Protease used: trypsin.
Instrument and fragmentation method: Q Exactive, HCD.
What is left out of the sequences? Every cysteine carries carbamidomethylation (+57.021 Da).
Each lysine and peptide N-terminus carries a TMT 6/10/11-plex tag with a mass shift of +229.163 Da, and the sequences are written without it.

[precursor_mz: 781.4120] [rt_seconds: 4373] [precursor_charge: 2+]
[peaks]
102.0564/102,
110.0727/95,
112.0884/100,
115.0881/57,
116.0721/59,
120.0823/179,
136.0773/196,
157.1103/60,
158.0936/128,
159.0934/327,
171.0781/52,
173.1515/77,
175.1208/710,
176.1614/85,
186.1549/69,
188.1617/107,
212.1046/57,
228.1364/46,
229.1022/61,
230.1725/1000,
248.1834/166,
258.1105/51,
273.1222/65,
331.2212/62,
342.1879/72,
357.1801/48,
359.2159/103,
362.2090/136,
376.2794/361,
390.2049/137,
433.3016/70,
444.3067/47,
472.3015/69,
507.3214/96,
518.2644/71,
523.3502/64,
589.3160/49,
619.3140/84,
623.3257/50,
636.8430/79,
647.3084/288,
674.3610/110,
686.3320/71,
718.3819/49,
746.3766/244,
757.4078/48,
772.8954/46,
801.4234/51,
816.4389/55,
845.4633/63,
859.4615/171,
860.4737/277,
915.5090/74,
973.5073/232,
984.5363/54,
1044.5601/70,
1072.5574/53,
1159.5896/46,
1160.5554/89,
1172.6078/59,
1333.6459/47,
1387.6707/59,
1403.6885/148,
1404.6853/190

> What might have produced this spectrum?
CQEVINWLDR
Match confidence: secure, 99%

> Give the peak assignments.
[(175.1208, "y1"), (589.3160, "y4"), (816.4389, "y6"), (915.5090, "y7"), (1044.5601, "y8"), (1172.6078, "y9"), (390.2049, "b1"), (518.2644, "b2"), (647.3084, "b3"), (746.3766, "b4"), (859.4615, "b5"), (973.5073, "b6"), (1159.5896, "b7"), (157.1103, "y1-H2O"), (158.0936, "y1-NH3"), (273.1222, "y2-NH3"), (686.3320, "y5-NH3"), (362.2090, "a1"), (619.3140, "a3"), (718.3819, "a4"), (772.8954, "parent-NH3 2+"), (357.1801, "int QEV"), (102.0564, "imm E"), (112.0884, "imm R-NH3"), (159.0934, "imm W"), (230.1725, "whole tag")]